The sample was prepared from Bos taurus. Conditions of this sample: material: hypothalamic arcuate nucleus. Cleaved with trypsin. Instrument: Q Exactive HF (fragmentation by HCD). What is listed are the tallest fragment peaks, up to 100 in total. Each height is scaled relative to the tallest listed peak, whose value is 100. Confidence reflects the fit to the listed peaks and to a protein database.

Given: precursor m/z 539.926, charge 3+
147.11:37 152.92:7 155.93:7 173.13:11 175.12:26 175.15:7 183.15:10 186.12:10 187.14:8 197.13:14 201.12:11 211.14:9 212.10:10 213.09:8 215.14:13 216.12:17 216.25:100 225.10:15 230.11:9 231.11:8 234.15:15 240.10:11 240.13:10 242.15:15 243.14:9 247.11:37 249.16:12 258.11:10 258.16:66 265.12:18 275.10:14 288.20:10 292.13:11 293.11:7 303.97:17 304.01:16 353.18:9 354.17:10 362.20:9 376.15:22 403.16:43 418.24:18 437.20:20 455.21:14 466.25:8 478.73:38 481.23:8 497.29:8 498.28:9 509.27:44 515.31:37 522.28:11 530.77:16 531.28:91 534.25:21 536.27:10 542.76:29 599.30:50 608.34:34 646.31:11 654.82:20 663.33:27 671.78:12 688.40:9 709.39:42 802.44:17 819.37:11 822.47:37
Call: EYQLQYYDPSRR (high)
Modified residues: none | Calculated mass: 1616.7583 Da | Explained intensity: 30% | Bond coverage: 6 of 11 | Order not fixed by the main ion series: E1-Y2, Y6-D8, P9-R11
Ion assignments: 175.12 is y1, 515.31 is y4, 258.16 is y4^2, 478.73 is y7^2, 542.76 is y8^2, 599.30 is y9^2, 663.33 is y10^2, 293.11 is b2, 534.25 is b4, 497.29 is y4-18, 498.28 is y4-17, 654.82 is y10-17^2, 275.10 is b2-18, 403.16 is b3-18, 265.12 is a2